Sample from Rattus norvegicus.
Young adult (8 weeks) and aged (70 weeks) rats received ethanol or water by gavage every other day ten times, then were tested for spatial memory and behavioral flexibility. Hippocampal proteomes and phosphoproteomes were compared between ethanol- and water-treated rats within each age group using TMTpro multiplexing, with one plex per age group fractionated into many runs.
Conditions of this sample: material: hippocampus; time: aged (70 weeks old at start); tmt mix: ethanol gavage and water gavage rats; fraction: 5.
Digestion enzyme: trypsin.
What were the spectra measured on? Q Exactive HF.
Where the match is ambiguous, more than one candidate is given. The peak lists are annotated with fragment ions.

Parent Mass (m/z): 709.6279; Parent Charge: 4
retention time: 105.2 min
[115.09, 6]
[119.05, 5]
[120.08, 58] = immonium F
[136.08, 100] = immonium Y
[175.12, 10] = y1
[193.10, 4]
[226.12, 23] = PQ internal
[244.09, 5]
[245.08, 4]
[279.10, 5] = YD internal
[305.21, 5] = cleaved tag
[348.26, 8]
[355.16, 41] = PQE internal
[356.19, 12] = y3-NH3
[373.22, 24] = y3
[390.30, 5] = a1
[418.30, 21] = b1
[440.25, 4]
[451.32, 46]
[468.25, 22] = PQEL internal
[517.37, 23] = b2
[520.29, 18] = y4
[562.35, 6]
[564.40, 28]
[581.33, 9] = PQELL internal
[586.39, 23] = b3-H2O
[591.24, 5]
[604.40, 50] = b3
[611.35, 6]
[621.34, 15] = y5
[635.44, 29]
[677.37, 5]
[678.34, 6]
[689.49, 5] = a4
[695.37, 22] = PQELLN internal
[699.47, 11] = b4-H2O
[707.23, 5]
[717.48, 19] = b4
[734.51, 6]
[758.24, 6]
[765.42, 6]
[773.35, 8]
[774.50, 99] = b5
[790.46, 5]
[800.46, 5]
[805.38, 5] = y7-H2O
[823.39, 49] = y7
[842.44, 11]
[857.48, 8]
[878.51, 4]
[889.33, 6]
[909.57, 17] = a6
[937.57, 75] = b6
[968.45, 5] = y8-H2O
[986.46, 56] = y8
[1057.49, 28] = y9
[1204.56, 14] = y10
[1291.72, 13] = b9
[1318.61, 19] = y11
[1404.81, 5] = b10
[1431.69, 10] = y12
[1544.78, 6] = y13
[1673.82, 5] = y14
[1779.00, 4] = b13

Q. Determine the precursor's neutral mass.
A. 2834.482 Da = 4 × (m/z − 1.00728).

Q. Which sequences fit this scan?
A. (tmtpro)-LVSIGYPQELLNFAYDSTFPTR, 99%

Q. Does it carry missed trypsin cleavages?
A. No, none.

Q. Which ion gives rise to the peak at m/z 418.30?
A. The identity of the m/z 418.30 peak is b1: the first residue (L), charge 1+.